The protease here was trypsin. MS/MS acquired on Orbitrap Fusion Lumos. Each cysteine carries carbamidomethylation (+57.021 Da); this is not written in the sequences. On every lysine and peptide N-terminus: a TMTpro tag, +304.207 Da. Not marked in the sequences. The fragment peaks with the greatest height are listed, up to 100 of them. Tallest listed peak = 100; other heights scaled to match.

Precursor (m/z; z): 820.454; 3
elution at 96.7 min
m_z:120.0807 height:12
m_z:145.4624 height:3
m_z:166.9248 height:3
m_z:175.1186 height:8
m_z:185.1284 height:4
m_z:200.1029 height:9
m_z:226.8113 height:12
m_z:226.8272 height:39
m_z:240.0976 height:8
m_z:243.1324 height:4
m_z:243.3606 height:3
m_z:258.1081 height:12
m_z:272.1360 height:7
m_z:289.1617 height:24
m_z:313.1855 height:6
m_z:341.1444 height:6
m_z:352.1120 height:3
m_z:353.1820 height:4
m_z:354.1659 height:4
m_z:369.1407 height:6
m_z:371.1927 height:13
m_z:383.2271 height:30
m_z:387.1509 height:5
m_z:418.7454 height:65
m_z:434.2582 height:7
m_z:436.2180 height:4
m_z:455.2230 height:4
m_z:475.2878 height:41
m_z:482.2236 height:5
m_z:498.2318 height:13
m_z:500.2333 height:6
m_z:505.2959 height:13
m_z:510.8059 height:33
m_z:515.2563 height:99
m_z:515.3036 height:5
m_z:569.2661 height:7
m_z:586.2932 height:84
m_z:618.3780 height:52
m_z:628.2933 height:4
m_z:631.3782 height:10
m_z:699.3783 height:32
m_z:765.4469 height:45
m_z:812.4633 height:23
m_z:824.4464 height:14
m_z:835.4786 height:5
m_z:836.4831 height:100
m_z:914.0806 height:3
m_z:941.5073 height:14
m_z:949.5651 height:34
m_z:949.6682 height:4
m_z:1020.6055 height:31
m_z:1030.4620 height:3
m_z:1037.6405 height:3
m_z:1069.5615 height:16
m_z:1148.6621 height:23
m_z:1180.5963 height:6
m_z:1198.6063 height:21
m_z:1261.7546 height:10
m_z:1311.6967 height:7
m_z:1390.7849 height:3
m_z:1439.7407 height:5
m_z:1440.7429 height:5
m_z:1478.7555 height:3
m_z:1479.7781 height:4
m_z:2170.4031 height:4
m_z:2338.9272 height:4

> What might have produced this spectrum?
EAIFALAQIEQELIAPENR
Estimated confidence: 99%

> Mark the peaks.
F immonium 120.08, y1 175.12, internal AI 185.13, internal AQ 200.10, internal EQ-H2O 240.10, internal IE 243.13, internal EQ 258.11, y2-NH3 272.14, y2 289.16, internal LAQ 313.19, internal PEN 341.14, internal QIE-H2O 353.18, internal EQE-H2O 369.14, internal QIE 371.19, internal EQE 387.15, b1 434.26, y4-NH3 498.23, internal IEQE 500.23, b2 505.30, y4 515.26, y5-NH3 569.27, y5 586.29, b3 618.38, y6 699.38, b4 765.45, y7 812.46, b5 836.48, y8 941.51, b6 949.57, b7 1020.61, y9 1069.56, b8 1148.66, y10-H2O 1180.60, y10 1198.61, b9 1261.75, y11 1311.70, b10 1390.78, y12 1439.74, y12 isotope 1440.74